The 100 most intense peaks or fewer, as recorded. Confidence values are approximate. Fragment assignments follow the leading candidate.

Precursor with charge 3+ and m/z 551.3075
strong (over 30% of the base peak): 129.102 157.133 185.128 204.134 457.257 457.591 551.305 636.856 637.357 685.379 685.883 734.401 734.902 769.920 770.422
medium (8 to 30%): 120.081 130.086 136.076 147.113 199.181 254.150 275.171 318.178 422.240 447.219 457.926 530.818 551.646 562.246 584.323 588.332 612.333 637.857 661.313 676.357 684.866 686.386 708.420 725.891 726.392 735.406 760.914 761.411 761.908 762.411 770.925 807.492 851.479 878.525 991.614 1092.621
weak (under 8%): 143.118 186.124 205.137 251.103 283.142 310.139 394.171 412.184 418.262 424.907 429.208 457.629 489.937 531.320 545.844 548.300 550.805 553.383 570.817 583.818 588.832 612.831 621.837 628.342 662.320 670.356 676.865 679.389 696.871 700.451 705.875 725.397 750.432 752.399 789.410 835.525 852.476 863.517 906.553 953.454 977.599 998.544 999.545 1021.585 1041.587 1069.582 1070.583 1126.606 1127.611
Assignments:
| m/z | ion |
|---|---|
| 147.113 | y1 +K |
| 204.134 | y2 +G |
| 318.178 | y3 +N |
| 447.219 | y4 +E |
| 562.246 | y5 +D |
| 661.313 | y6 +V |
| 789.410 | y7 +K |
| 684.866 | y11^2 |
| 734.401 | y12^2 +V |
| 489.937 | y12^3 |
| 769.920 | y13^2 +A |
| 185.128 | b2 +LA |
| 553.383 | b5 +VLR |
| 700.451 | b6 +F |
| 863.517 | b7 +Y |
| 991.614 | b8 +K |
| 545.844 | b9^2 +V |
| 129.102 | y1-18 |
| 130.086 | y1-17 |
| 186.124 | y2-18 |
| 429.208 | y4-18 |
| 676.357 | y11-17^2 |
| 725.397 | y12-18^2 |
| 725.891 | y12-17^2 |
| 760.914 | y13-18^2 |
| 761.411 | y13-17^2 |
| 157.133 | a2 |
| 835.525 | a7 |
| 120.081 | immonium F |
| 136.076 | immonium Y |
| 205.137 | y2 M+1 |
| 662.320 | y6 M+1 |
| 676.865 | y11-17^2 M+1 |
| 726.392 | y12-17^2 M+1 |
| 734.902 | y12^2 M+1 |
| 735.406 | y12^2 M+2 |
| 761.908 | y13-17^2 M+1 |
| 762.411 | y13-17^2 M+2 |
| 770.422 | y13^2 M+1 |
| 770.925 | y13^2 M+2 |
Putative peptide: LAVLRFYKVDENGK [highly likely]
PTMs: none
Molecular formula: C76H122N20O21
Share of listed intensity explained: 48%
Bonds covered: 12 of 13
Precursor neutral mass: 1650.901 Da

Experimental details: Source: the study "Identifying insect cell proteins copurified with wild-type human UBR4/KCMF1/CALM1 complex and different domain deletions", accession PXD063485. In terms of species, the sample is from Trichoplusia ni. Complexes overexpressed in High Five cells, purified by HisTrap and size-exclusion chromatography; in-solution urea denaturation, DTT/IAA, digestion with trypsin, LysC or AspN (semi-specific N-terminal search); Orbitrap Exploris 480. Experimental condition: strain: High Five cells; material: purified recombinant human UBR4/KCMF1/CALM1 complex with copurified insect proteins; extract: HisTrap affinity and size-exclusion purification. Peptides were generated by digestion with trypsin. Setup: Orbitrap Exploris 480, HCD.